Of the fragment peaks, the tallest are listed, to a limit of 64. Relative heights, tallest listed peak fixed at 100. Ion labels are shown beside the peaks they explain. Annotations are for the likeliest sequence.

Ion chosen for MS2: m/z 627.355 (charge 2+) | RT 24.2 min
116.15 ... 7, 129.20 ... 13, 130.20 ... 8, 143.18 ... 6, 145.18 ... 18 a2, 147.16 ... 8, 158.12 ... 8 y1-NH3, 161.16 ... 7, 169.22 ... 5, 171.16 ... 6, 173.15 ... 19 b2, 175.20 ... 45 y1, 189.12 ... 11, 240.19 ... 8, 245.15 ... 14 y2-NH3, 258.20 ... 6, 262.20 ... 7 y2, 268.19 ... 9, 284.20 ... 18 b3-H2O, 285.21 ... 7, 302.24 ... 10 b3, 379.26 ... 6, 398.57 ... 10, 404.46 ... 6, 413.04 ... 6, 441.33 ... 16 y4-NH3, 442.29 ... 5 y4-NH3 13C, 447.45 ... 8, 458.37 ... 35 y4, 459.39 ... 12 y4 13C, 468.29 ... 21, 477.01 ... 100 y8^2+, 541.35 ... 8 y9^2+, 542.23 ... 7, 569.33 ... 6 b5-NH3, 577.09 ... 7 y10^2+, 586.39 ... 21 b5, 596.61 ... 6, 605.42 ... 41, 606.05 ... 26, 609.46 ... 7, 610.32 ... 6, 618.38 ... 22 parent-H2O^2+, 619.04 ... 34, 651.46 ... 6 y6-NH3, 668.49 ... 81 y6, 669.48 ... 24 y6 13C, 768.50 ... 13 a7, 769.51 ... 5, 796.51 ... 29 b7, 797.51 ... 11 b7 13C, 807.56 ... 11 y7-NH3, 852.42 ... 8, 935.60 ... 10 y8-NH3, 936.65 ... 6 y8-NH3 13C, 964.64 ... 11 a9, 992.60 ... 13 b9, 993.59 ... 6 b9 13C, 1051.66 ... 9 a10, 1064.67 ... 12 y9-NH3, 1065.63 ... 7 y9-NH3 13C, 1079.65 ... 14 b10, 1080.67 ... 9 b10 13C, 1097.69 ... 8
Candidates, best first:
1. TAEQRPIPVSR: high, 99%
Modifications: none; Calculated mass: 1252.6888 Da; Share of listed intensity explained: 68%; From protein: Uncharacterized protein (Tb10.26.0630, Q389K6); Position in protein: 476-486; Precursor neutral mass: 1252.695 Da; Stretches of unproven order: Q4-R5, P6-I7, P8-V9

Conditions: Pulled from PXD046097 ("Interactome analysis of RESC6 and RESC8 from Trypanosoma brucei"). The sample derives from Trypanosoma brucei. Proteolytic enzyme: trypsin. The instrument in this experiment was Orbitrap Fusion Lumos; ions were fragmented by HCD. Fragment m/z values are accurate only to about 0.5.